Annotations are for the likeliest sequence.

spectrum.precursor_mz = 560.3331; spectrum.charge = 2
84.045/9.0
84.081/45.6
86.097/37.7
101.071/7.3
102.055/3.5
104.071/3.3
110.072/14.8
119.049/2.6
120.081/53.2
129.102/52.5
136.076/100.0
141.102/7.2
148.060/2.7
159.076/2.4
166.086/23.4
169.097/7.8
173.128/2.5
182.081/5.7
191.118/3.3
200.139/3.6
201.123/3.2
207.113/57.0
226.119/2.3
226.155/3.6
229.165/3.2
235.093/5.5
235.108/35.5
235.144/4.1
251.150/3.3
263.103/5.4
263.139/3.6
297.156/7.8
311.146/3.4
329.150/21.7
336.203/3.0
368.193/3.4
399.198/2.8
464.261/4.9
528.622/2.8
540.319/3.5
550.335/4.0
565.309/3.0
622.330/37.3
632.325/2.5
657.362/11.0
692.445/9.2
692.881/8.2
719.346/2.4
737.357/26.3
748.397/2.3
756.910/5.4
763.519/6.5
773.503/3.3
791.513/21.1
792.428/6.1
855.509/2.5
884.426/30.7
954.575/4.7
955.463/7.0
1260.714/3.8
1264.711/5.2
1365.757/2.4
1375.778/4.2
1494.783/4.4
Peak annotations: y1 +F (166.086), y2 +Y (329.150), b6 (692.445), b7 +V (791.513), b8 +Y (954.575), b7-H2O (773.503), a7 (763.519), immonium K-NH3 (84.081), immonium L/I (86.097), immonium H (110.072), immonium F (120.081), immonium Y (136.076)
Candidate: KIHLTVVYF [high, 90%]
Modifications: none; Calculated mass: 1118.6488 Da; Mass error: +2.5 ppm; Bonds covered: 3 of 8; From protein: Chondroitin sulfate N-acetylgalactosaminyltransferase 2 (CSGALNACT2, Q8N6G5); Order not shown by the fragments: K1-V6
Likely co-fragmented peptide: PAQAPKRTQAPTKASE [z=3] - y1 (148.060), b2 (169.097), y2 (235.093), b3 (297.156), b4 (368.193), y6 (632.325), b13 (1375.778)

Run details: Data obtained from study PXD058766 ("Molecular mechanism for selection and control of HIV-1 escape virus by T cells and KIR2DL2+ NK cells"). Organisms in this study: Homo sapiens and Human immunodeficiency virus 1. Sample conditions: strain: CD4.221-C*12:02; material: B lymphoblastoid cells; treatment: HIV-1 NL4-3 PolV472A infection; genotype: virus Pol V472A mutant; time: 3 days post infection; extract: HLA class I peptides (W6/32 immunoprecipitation); fraction: even fraction pool. No protease digestion was performed before the peptides were measured. Instrument = Q Exactive HF.